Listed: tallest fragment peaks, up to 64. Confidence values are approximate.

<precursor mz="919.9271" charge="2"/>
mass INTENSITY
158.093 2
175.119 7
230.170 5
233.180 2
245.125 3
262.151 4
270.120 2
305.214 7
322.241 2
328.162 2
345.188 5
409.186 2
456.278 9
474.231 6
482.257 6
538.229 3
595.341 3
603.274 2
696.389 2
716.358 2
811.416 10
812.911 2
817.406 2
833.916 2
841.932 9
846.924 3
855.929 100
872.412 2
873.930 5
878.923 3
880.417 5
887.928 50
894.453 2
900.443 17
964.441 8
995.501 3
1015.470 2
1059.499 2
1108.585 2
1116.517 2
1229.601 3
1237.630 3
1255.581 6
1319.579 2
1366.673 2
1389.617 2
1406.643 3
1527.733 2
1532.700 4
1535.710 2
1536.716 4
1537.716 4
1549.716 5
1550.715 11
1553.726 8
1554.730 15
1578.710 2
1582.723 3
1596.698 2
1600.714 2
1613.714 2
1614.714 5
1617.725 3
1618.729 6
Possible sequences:
1. [+304.2071]-YQ[+0.9840]TEMTLEEM[+15.9949]SR	0.65
Ions assigned:
158.09	y1-NH3
175.12	y1
245.13	y2-NH3
262.15	y2
305.21	cleaved tag
345.19	y3-CH4SO
409.19	y3
474.23	y4-CH4SO
538.23	y4
603.27	y5-CH4SO
716.36	y6-CH4SO
817.41	y7-CH4SO
887.93	precursor-CH4SO++
1059.50	b6

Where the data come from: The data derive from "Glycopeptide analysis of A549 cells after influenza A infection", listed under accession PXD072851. Recorded for this sample: organism: Homo sapiens; influenza A virus; strain: A549; material: cells; fraction: F14. Proteolysis was carried out with trypsin. Fragmentation type: HCD.